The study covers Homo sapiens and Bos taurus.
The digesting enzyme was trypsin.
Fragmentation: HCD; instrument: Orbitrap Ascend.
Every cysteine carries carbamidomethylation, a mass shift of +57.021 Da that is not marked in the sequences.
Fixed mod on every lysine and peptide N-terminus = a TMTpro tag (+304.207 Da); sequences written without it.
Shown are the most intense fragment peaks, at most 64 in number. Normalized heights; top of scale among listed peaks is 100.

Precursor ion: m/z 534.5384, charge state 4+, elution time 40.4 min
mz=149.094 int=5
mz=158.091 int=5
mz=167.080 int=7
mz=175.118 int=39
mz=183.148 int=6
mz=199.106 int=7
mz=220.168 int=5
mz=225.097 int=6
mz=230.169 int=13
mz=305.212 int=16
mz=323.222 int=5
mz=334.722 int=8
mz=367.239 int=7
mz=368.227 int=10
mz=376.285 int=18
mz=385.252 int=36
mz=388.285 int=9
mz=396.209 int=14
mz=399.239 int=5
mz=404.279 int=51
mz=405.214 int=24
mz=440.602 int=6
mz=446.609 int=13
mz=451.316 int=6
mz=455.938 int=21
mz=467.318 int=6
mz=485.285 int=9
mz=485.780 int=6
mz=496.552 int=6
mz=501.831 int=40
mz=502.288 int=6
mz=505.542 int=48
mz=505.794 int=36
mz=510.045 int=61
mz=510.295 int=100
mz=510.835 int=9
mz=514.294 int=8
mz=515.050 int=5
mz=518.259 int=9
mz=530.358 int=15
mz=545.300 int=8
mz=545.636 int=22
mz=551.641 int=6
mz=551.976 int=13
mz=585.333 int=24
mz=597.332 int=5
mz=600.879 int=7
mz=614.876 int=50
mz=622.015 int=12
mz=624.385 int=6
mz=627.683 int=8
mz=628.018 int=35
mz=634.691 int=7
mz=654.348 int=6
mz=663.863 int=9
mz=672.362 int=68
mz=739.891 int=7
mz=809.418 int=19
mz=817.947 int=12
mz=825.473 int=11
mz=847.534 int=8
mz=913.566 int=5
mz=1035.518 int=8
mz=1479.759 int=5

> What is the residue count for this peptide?
Residue count: 13.

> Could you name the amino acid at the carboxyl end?
Arginine, written R.

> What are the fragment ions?
y1 +R = 175.118 | y3 +PI = 385.252 | y4 +E = 514.294 | y5 +A = 585.333 | y6 +S = 672.362 | y7 +H = 809.418 | y7^2 = 405.214 | y9 +PE = 1035.518 | y9^2 = 518.259 | b1 +V = 404.279 | b3^2 +PK = 467.318 | b6^2 +S(ph)PE = 663.863 | b12^3 = 654.348 | y1-NH3 = 158.091 | y3-H2O = 367.239 | y3-NH3 = 368.227 | y7-H2O^2 = 396.209 | b4-H3PO4^2 = 501.831 | b6-H3PO4^2 = 614.876 | a1 = 376.285 | parent-H3PO4^4 = 510.045 | int(HS) = 225.097 | int(PK) = 530.358 | whole tag = 305.212 | parent-H3PO4^4 13C = 510.295

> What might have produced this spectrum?
1. VPKS(ph)PEHSAEPIR (prob. 99%)

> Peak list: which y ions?
y1, y3, y4, y5, y6, y7 and y9.

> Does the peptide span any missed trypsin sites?
The enzyme failed to cut after K3, giving a count of 1.

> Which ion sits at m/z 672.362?
For m/z 672.362, the assignment is y6: the last 6 residues (SAEPIR), charge 1+.